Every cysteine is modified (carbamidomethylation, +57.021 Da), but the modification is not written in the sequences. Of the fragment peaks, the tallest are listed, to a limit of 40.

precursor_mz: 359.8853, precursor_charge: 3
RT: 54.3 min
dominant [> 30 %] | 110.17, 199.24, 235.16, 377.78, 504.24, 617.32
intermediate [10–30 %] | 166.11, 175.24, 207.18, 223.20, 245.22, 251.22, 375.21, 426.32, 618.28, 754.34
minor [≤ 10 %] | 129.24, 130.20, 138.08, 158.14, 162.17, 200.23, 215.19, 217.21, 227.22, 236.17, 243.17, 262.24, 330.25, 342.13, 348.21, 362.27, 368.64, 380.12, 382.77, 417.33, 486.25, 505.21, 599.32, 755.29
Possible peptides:
1. LLPHIEISR, probability 0.99
PTMs: none
Chemical formula: C49H84N14O13
Monoisotopic mass: 1076.6342 Da
Cleavages seen: 7 of 8
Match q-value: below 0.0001
Precursor neutral mass: 1076.634 Da
Stretches of unproven order: none
Assigned peaks:
m/z 110.17: Imm-H
m/z 158.14: y1-NH3
m/z 175.24: y1
m/z 199.24: a2
m/z 227.22: b2
m/z 245.22: y2-NH3
m/z 262.24: y2
m/z 375.21: y3
m/z 377.78: y6++
m/z 426.32: y7++
m/z 486.25: y4-H2O
m/z 504.24: y4
m/z 505.21: y4 isotope
m/z 599.32: y5-H2O
m/z 617.32: y5
m/z 618.28: y5 isotope
m/z 754.34: y6
m/z 755.29: y6 isotope

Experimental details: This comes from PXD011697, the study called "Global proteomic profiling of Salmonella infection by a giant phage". The biological material was derived from Salmonella phage SPN3US. Experimental condition: material: cells; medium: M9CA medium with glucose. For digestion, trypsin was used. What were the spectra measured on? Orbitrap Fusion Lumos. MS2 resolution: low (0.5 m/z tolerance).